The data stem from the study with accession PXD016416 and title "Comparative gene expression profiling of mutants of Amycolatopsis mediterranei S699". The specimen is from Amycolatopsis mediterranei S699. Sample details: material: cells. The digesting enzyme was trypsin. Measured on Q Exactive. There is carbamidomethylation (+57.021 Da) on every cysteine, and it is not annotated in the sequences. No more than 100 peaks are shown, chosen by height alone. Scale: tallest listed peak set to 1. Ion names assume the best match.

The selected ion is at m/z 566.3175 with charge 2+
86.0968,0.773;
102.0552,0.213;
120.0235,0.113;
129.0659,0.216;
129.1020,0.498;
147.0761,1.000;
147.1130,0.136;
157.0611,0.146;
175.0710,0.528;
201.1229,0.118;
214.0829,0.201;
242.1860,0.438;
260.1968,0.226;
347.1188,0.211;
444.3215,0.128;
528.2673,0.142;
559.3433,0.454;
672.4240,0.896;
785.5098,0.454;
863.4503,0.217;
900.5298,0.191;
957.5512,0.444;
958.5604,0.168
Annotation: y1 (147.11), y2 (260.20), y4 (444.32), y5 (559.34), y6 (672.42), y7 (785.51), y8 (900.53), y9 (957.55), b2 (175.07), b4 (347.12), y1-H2O (129.10), y2-H2O (242.19), b2-H2O (157.06), b3-H2O (214.08), a2 (147.08), immonium L/I (86.10), y9 M+1 (958.56)
Ranked matches:
* SSGDLLDAILK [99%]
Modifications: none; Calculated mass: 1130.6183 Da; Error: +1.9 ppm; Intensity explained: 87%; Backbone bonds with an ion: 8 of 10; Source protein: GTPase Der (der, A0A9R0P1I5); Residues: 188-198; Precursor neutral mass: 1130.620 Da; Residues the ladder does not order: A8-I9